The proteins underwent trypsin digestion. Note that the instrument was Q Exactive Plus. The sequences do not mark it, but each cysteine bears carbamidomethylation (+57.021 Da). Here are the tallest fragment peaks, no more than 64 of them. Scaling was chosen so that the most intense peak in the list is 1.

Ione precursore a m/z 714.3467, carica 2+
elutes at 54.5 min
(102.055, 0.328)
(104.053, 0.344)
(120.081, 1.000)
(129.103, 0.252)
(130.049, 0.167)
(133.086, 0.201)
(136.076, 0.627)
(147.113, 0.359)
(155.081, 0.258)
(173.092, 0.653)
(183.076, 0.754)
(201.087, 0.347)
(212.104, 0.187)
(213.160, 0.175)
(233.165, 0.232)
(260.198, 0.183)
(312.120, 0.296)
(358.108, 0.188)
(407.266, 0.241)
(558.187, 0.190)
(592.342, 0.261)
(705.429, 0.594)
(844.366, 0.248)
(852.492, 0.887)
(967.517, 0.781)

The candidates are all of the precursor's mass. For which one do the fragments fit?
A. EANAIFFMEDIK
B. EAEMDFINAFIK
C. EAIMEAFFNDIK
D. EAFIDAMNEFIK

EAEMDFINAFIK, listed as B. Series b and y, matched ions: 3 for A, 8 for B, 3 for C and 4 for D.

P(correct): 99%
Fragment ions: a1 (102.06); imm(M) (104.05); imm(F) (120.08); y1-H2O (129.10); y1 (147.11); a2 (173.09); b2-H2O (183.08); b2 (201.09); y2 (260.20); b3-H2O (312.12); y3 (407.27); b5-H2O (558.19); y5 (592.34); y6 (705.43); y7 (852.49); y8 (967.52)